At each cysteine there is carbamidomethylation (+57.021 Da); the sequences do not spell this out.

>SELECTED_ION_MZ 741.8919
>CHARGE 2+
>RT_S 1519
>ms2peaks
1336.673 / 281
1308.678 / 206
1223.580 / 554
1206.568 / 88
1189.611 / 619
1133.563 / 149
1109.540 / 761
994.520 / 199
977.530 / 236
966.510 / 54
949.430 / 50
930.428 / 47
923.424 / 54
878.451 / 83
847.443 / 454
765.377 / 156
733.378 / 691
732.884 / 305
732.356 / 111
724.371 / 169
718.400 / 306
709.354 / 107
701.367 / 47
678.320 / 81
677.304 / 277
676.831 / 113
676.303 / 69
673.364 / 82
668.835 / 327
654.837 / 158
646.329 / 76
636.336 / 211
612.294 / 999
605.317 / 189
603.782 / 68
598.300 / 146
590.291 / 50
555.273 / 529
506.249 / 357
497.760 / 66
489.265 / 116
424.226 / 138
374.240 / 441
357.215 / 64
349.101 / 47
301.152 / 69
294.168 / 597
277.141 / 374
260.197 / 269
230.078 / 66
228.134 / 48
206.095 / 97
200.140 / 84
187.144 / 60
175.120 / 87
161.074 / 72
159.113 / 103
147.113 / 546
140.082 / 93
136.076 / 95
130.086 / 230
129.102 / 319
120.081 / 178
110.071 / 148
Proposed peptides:
1. HRPDVIEFDNLK 99%
Mods: none
Elemental formula: C66H103N19O20
Calculated monoisotopic mass: 1481.7627 Da
Mass error: +4.4 ppm
Explained intensity: 82%
Bonds covered: 10 of 11
Precursor neutral mass: 1481.769 Da
Peak annotations: b10^2 (612.294) | b9 (1109.540) | prec-NH3^2 (733.378) | y10 (1189.611) | b2 (294.168) | b10 (1223.580) | y1 (147.113) | b9^2 (555.273) | b7 (847.443) | y3 (374.240) | b2-NH3 (277.141) | b4 (506.249) | b11^2 (668.835) | y1-H2O (129.102) | b6 (718.400) | prec-H2O^2 (732.884) | b11 (1336.673) | y2 (260.197) | y8 (977.530) | y1-NH3 (130.086) | y5 (636.336) | a11 (1308.678) | b8 (994.520) | b5 (605.317) | immonium F (120.081) | y6 (765.377) | immonium H (110.071) | b7^2 (424.226) | y4 (489.265) | int NL-CO (200.140) | y11^2 (673.364) | b10-NH3^2 (603.782) | b8^2 (497.760) | int DN (230.078) | y3-NH3 (357.215) | a8 (966.510) | int NL (228.134) | b6-NH3 (701.367)

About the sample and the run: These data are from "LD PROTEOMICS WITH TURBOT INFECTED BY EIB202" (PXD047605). The biological material was derived from Scophthalmus maximus. Experimental condition: material: liver lipid droplets; time: 48 hours post-injection; treatment: PBS injection (control). Protease used: trypsin. Fragmentation: HCD; instrument: Q Exactive HF.